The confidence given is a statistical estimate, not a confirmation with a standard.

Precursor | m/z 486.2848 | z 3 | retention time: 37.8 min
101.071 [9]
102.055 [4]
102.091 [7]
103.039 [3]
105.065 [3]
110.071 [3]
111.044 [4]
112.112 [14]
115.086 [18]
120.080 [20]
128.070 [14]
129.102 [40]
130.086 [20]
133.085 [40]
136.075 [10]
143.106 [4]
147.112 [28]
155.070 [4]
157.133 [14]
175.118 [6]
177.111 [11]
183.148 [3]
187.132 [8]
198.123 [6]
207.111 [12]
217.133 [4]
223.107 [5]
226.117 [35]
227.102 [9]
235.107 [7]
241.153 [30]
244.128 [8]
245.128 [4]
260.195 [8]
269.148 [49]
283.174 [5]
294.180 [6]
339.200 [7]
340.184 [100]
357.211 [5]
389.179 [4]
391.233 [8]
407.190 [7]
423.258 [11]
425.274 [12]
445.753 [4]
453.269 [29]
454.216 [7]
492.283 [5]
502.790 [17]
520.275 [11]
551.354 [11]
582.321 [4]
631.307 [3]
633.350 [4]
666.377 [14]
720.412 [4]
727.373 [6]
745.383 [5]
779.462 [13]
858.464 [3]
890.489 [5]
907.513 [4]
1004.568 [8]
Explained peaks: y1 147.112; y2 260.195; y3 423.258; y4 551.354; y5 666.377; y6 779.462; y7 907.513; y8 1004.568; y8++ 502.790; b2 269.148; b3 340.184; b4 453.269; y1-H2O 129.102; y1-NH3 130.086; y7-NH3 890.489; y7-NH3++ 445.753; a1 112.112; a2 241.153; a4 425.274; PQ-CO internal 198.123; PQ internal 226.117; DK internal 244.128; IPQ internal 339.200; IDK internal 357.211; DKY internal 407.190; IDKY internal 520.275; PQIDK internal 582.321; PQIDKY internal 745.383; immonium Q 101.071; immonium E 102.055; immonium Y 136.075
Proposed sequence: [Delta:H(2)C(2)]-IEAIPQIDKYLK (90%)
Calculated monoisotopic mass: 1455.8337 Da | Precursor mass error: -0.8 ppm | Matched intensity: 67% | Bond coverage: 10 of 11 | Source protein: Glutathione S-transferase class-mu 26 kDa isozyme (P08515) | Location: 183-194 | Observed mass: 1455.833 Da | Stretches of unproven order: I1-E2

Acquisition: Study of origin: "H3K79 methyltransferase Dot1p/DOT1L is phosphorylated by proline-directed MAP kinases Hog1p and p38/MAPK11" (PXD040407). The biological source of the sample is Saccharomyces cerevisiae. The sample: material: purified Dot1p protein (gel band). Proteins were proteolysed with trypsin. Source instrument: Q Exactive HF.